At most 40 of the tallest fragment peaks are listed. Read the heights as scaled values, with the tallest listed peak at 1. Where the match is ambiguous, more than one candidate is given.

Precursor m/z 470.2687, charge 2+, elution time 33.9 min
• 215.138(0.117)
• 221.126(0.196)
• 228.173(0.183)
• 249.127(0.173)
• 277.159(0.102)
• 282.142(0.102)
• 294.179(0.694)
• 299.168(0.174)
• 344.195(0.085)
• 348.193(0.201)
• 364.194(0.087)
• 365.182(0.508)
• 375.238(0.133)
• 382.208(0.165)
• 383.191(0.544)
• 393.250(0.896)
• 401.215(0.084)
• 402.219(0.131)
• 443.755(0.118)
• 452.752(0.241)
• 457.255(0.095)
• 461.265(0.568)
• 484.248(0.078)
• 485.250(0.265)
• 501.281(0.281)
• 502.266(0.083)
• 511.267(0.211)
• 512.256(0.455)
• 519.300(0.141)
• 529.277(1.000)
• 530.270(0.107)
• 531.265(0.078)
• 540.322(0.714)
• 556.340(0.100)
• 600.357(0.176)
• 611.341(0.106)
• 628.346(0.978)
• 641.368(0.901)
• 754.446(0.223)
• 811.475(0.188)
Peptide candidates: {"QGITFVKF": "very high, 99%"}
Formula: C46H70N10O11 | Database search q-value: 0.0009 | Residues the ladder does not order: K7-F8
Fragment assignments:
529.277 b5-H2O
628.346 b6-H2O
641.368 y5
393.250 y3
540.322 y4
294.179 y2
461.265 parent-H2O²⁺
383.191 b4-NH3
754.446 y6
348.193 internal TFV
811.475 y7
228.173 internal VK
299.168 b3
382.208 b4-H2O
375.238 y3-H2O
215.138 internal IT
530.270 b5-NH3
277.159 y2-NH3
282.142 b3-NH3

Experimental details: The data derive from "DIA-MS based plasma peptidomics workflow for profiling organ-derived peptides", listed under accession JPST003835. Material from Mus musculus was analysed. Experimental condition: material: plasma; extract: endogenous peptide extract. Undigested sample; no protease applied. Recorded on timsTOF HT.